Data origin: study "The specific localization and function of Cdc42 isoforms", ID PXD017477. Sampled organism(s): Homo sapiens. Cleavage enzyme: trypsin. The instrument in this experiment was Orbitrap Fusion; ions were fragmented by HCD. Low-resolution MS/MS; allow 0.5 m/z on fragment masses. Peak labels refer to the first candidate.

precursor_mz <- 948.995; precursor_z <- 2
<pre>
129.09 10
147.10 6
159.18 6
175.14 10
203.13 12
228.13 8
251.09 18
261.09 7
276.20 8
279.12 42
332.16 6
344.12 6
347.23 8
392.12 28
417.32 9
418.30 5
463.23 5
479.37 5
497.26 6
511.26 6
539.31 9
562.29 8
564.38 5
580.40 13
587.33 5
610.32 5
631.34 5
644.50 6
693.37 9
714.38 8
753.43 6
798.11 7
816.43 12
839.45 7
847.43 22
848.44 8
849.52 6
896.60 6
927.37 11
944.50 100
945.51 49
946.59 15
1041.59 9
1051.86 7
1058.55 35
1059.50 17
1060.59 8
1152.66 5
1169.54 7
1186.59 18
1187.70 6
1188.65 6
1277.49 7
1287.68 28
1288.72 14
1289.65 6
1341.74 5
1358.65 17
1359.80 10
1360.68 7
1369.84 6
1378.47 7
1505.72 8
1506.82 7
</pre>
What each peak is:
m/z 147.10: y1 +K
m/z 417.32: y4 +GGR
m/z 580.40: y5 +Y
m/z 693.37: y6 +L
m/z 847.43: y8 +PG
m/z 944.50: y9 +P
m/z 1058.55: y10 +N
m/z 1186.59: y11 +Q
m/z 1287.68: y12 +T
m/z 644.50: y12 2+
m/z 1358.65: y13 +A
m/z 1505.72: y14 +F
m/z 753.43: y14 2+
m/z 279.12: b2 +FM
m/z 392.12: b3 +L
m/z 539.31: b4 +F
m/z 610.32: b5 +A
m/z 839.45: b7 +TQ
m/z 129.09: y1-H2O
m/z 562.29: y5-H2O
m/z 1041.59: y10-NH3
m/z 1169.54: y11-NH3
m/z 1341.74: y13-NH3
m/z 261.09: b2-H2O
m/z 251.09: a2
m/z 511.26: a4
m/z 848.44: y8 13C
m/z 945.51: y9 13C
m/z 1059.50: y10 13C
m/z 1187.70: y11 13C
m/z 1288.72: y12 13C
m/z 1359.80: y13 13C
m/z 1506.82: y14 13C
ID: FMLFATQNPPGLYGGRK - 99%
Modified residues: none | Molecular formula: C88H133N23O22S | Intensity explained: 71% | Cleavages seen: 12 of 16 | Residues the ladder does not order: F1-M2, P10-G11, G14-R16